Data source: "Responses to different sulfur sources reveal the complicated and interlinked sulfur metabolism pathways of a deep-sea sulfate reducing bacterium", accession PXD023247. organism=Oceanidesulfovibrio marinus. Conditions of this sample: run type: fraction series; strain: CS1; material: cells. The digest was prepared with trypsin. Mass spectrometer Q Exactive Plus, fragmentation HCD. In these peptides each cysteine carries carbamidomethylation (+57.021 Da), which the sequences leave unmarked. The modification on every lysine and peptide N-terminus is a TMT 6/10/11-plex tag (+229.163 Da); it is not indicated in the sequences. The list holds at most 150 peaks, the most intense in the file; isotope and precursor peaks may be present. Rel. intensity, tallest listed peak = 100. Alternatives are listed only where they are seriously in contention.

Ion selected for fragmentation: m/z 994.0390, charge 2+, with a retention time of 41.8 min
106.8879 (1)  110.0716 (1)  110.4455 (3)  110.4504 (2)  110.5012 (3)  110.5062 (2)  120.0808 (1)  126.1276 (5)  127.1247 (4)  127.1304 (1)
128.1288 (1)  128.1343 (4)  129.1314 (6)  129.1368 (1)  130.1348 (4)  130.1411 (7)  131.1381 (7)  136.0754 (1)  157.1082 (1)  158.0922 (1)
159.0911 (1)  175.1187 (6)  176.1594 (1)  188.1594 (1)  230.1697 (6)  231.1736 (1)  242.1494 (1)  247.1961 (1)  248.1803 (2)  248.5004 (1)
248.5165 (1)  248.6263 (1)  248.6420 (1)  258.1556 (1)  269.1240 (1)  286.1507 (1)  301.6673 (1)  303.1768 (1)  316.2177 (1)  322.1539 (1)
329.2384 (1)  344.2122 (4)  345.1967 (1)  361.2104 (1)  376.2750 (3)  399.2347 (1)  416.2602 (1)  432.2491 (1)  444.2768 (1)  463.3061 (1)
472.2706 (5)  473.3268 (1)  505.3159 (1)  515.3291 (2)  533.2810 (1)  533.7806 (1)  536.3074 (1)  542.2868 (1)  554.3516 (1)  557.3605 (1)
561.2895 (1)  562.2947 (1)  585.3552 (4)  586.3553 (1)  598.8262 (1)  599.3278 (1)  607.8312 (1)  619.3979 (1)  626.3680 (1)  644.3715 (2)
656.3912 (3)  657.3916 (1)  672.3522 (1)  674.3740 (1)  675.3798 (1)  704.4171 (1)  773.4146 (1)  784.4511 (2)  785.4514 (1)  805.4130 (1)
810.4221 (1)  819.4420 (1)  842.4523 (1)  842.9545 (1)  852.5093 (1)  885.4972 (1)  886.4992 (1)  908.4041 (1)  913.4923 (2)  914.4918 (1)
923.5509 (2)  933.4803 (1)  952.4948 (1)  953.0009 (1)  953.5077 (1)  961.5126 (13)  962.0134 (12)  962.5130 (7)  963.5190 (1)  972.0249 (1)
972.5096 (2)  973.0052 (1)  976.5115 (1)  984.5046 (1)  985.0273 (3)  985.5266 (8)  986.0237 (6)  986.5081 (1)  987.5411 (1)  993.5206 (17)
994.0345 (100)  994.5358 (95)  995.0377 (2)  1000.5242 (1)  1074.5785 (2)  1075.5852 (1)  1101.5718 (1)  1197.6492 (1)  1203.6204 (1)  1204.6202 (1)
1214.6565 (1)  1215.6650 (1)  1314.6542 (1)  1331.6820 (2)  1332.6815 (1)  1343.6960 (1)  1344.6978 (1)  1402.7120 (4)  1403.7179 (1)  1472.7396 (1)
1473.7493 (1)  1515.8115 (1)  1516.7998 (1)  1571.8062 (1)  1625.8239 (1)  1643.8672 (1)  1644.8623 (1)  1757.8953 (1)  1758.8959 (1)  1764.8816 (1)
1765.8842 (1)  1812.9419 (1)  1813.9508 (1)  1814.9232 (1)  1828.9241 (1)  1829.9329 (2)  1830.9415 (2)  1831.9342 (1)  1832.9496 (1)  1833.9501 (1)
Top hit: NQLAQESTIEQ(deam)VLQR
Assignment confidence: 99%
Elemental formula: C81[13C]4H144N23[15N]O30
Backbone bonds with an ion: 14 of 14
Protein match: Amino acid ABC transporter substrate-binding protein (DQK91_17565, A0A6P1ZCS0)
Organism: Oceanidesulfovibrio marinus
Neutral mass: 1986.063 Da
Order not shown by the fragments: none
Annotation: reporter (126.13) | reporter (127.12) | reporter (127.13) | reporter (128.13) | reporter (128.13) | reporter (129.13) | reporter (129.14) | reporter (130.13) | reporter (130.14) | reporter (131.14) | y_1-H2O (157.11) | y_1-NH3 (158.09) | y_1 (175.12) | cleaved tag (230.17) | cleaved tag M+1 (231.17) | int. QL (242.15) | y_2-NH3 (286.15) | y_2 (303.18) | a_1 (316.22) | b_1 (344.21) | y_3-NH3 (399.23) | y_3 (416.26) | a_2 (444.28) | b_2 (472.27) | y_4 (515.33) | a_3 (557.36) | b_3 (585.36) | b_3 M+1 (586.36) | y_5 (644.37) | b_4 (656.39) | b_4 M+1 (657.39) | y_6 (773.41) | b_5 (784.45) | b_5 M+1 (785.45) | a_6 (885.50) | a_6 M+1 (886.50) | b_6 (913.49) | b_6 M+1 (914.49) | precursor-H2O(2+) (985.03) | precursor-NH3(2+) (985.53) | precursor-NH3(2+) M+1 (986.02) | y_8 (987.54) | precursor(2+) (994.03) | precursor(2+) M+1 (994.54) | precursor(2+) M+2 (995.04) | b_7 (1000.52) | y_9 (1074.58) | y_9 M+1 (1075.59) | b_8 (1101.57) | y_10 (1203.62) | y_10 M+1 (1204.62) | b_9 (1214.66) | b_9 M+1 (1215.67) | y_11-NH3 (1314.65) | y_11 (1331.68) | y_11 M+1 (1332.68) | b_10 (1343.70) | b_10 M+1 (1344.70) | y_12 (1402.71) | y_12 M+1 (1403.72) | b_11 (1472.74) | b_11 M+1 (1473.75) | y_13 (1515.81) | b_12 (1571.81) | y_14 (1643.87) | y_14 M+1 (1644.86) | b_14 (1812.94) | b_14 M+1 (1813.95)